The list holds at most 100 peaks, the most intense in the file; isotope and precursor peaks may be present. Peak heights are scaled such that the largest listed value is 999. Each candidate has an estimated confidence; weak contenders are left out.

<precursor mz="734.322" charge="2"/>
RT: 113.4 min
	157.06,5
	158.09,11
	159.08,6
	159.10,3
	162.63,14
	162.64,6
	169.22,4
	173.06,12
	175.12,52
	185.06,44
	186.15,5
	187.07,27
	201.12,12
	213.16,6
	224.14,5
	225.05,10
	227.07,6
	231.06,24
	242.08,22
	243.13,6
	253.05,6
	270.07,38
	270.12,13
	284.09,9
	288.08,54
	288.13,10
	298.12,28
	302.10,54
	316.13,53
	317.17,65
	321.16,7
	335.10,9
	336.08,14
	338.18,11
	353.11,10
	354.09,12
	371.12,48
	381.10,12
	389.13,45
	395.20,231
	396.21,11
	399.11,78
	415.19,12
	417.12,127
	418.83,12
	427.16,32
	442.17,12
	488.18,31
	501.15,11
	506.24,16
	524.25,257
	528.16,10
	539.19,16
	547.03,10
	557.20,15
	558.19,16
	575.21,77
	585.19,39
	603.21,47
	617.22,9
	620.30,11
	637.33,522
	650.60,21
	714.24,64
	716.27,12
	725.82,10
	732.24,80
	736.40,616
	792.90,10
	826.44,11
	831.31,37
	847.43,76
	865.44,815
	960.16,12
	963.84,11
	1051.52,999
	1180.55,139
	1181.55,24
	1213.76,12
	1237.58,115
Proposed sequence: DN(deam)GEWEVIEGYR (confidence 0.98)
Molecular formula: C64H90N16O24
Monoisotopic mass: 1466.6314 Da
Matched intensity: 89%
Bond coverage: 10 of 11
Observed mass: 1466.629 Da
Residues the ladder does not order: D1-N2
Peak annotations:
158.09	y1-NH3+
173.06	internal-N(deam)G
175.12	y1+
187.07	internal-GE
213.16	internal-VI
231.06	b2+
243.13	internal-IE
270.07	b3-H2O+
284.09	internal-N(deam)GE-H2O
288.08	b3+
288.13	internal-EW-CO
298.12	internal-EW-H2O
302.10	internal-N(deam)GE
316.13	internal-EW
321.16	y2-NH3+
338.18	y2+
389.13	a4+
395.20	y3+
396.21	y3+ isotope
399.11	b4-H2O+
415.19	internal-WEV
417.12	b4+
488.18	internal-N(deam)GEW
506.24	y4-H2O+
524.25	y4+
575.21	a5+
585.19	b5-H2O+
603.21	b5+
620.30	y5-NH3+
637.33	y5+
714.24	b6-H2O+
732.24	b6+
736.40	y6+
831.31	b7+
847.43	y7-H2O+
865.44	y7+
1051.52	y8+
1180.55	y9+
1181.55	y9+ isotope
1237.58	y10+

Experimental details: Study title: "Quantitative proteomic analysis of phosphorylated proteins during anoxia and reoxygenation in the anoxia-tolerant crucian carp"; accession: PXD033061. The sample is from Carassius carassius. Sample conditions: material: brain; extract: phosphopeptides (TiO2 enrichment). Proteolytic enzyme: trypsin. Acquired on Q Exactive.